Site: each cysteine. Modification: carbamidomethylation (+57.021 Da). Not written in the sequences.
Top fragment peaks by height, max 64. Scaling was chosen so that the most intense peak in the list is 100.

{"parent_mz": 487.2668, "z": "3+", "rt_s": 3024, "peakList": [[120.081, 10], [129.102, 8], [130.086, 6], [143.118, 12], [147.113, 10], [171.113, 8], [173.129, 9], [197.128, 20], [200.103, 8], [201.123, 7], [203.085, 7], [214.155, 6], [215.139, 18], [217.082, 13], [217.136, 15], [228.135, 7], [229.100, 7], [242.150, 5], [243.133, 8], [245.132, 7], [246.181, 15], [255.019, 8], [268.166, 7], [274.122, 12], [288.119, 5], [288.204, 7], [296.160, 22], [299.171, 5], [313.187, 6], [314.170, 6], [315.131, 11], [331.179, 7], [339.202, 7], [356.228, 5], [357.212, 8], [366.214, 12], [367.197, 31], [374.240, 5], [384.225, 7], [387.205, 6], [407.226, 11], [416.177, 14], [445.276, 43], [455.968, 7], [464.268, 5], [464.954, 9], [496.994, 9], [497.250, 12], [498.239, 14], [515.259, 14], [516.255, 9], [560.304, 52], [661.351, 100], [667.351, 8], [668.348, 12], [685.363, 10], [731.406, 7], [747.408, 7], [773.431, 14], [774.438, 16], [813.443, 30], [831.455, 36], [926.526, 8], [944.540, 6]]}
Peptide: QLAAMLGLTDAQVK isolated at M+1 (prob. 0.85); else Q[+0.9840]LAAMLGLTDAQVK (prob. 0.05)
The extra dalton could be deamidation or an isotope peak.
PTMs: none
Chemical formula: C63H111N17O20S
Monoisotopic mass: 1457.7912 Da
Share of listed intensity explained: 82%
Backbone bonds with an ion: 12 of 13
Protein: H2.0-like homeobox protein (HLX, Q14774)
Residues: 308-321
Order taken from the database: Q1-L2
Explained peaks, taking the likeliest candidate: y1-H2O (129.102), y1-NH3 (130.086), int. LG-CO (143.118), y1 (147.113), int. LG (171.113), int. LT-H2O (197.128), int. AQ (200.103), int. AM (203.085), a2 (214.155), int. LT (215.139), int. TD (217.082), int. ML-CO (217.136), int. QV (228.135), b2 (242.150), int. ML (245.132), y2 (246.181), int. AAM (274.122), int. TDA (288.119), b3-NH3 (296.160), int. AQV (299.171), b3 (313.187), int. DAQ (315.131), y6 2+ (331.179), y3-H2O (356.228), y3-NH3 (357.212), b4-H2O (366.214), b4-NH3 (367.197), y3 (374.240), b4 (384.225), int. LAAM (387.205), y8-H2O 2+ (407.226), int. TDAQ (416.177), y4 (445.276), b5-H2O (497.250), b5-NH3 (498.239), b5 (515.259), y5 (560.304), y6 (661.351), b7-NH3 (668.348), b7 (685.363), y7 (774.438), y8-H2O (813.443), y8 (831.455), y9-H2O (926.526), y9 (944.540)

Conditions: Source organism: Homo sapiens. The proteins had been digested by trypsin. MS2 fragmentation method: HCD.